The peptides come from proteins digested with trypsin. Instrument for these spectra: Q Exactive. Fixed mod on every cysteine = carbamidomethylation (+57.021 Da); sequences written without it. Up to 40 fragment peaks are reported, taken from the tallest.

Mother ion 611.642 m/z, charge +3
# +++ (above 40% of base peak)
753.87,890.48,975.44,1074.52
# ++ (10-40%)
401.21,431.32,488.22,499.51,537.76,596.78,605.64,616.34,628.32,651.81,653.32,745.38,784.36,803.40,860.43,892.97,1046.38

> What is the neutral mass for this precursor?
The expression (m/z − 1.00728) × 3 evaluates to 1831.904 Da.

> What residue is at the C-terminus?
That is arginine (R).

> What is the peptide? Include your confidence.
QVVGFDLVDDESKPER, 0.99

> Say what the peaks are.
  975.44 y8
  753.87 y13++
  1074.52 y9
  401.21 y3
  803.40 y14++
  537.76 y9++
  628.32 b6-H2O
  616.34 y5
  605.64 precursor-H2O+++
  651.81 y11++
  745.38 y6
  860.43 y7
  488.22 y8++

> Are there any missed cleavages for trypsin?
No site was missed.

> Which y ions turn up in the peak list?
y3, y5, y6, y7, y8, y9, y11, y13 and y14.

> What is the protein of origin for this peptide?
AMP deaminase (AMPD, O80452), residues 593 to 608.

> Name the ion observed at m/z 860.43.
The peak at m/z 860.43 is y7: the last 7 residues (DESKPER), charge 1+.